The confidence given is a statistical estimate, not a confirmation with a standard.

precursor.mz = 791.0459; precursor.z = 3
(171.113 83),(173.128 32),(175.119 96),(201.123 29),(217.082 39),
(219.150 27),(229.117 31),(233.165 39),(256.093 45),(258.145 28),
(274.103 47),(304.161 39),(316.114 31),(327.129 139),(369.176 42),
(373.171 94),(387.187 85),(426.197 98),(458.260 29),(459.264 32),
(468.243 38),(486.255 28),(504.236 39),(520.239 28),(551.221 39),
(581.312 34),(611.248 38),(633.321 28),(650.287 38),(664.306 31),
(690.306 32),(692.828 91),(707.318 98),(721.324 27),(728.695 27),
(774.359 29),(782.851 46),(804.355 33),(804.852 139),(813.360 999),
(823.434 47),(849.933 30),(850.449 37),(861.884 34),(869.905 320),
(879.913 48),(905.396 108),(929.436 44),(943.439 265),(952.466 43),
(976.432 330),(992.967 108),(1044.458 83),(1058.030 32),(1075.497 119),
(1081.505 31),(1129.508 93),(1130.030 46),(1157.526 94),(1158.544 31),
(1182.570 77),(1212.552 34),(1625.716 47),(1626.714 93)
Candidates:
* IGSEVFLPN[+0.9840]SNHVASGAGEAEER (prob. 0.85)
* IGSEVFLPNSN[+0.9840]HVASGAGEAEER (prob. 0.15)
The fragments leave the site open.
Calculated mass: 2370.1088 Da | Error: +3.0 ppm | Protein's organism: Homo sapiens | Neutral mass: 2370.116 Da
Matched peaks, assuming the first: 175.12 (y1) | 304.16 (y2) | 504.24 (y4) | 690.31 (y6) | 905.40 (y9) | 976.43 (y10) | 1075.50 (y11) | 1212.55 (y12) | 707.32 (y14(2+)) | 1625.72 (y16) | 813.36 (y16(2+)) | 869.91 (y17(2+)) | 943.44 (y18(2+)) | 992.97 (y19(2+)) | 1129.51 (y22(2+)) | 171.11 (b2) | 258.15 (b3) | 387.19 (b4) | 486.26 (b5) | 633.32 (b6) | 804.36 (y16-H2O(2+)) | 804.85 (y16-NH3(2+)) | 369.18 (b4-H2O) | 468.24 (b5-H2O) | 458.26 (a5) | 201.12 (internal EV-CO) | 217.08 (internal SE) | 229.12 (internal EV) | 256.09 (internal GSE-H2O) | 274.10 (internal GSE) | 373.17 (internal GSEV) | 551.22 (internal PN[+0.9840]SNH) | 650.29 (internal PN[+0.9840]SNHV)

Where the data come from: The sample was sourced from Homo sapiens. Sample conditions: material: peripheral blood mononuclear cell nuclear extract; treatment: none (nuclear proteome); extract: nuclear extract, FASP digest; method: label-free, SAX fractionation; fraction: SAX pH 4. Peptide fragmentation: HCD.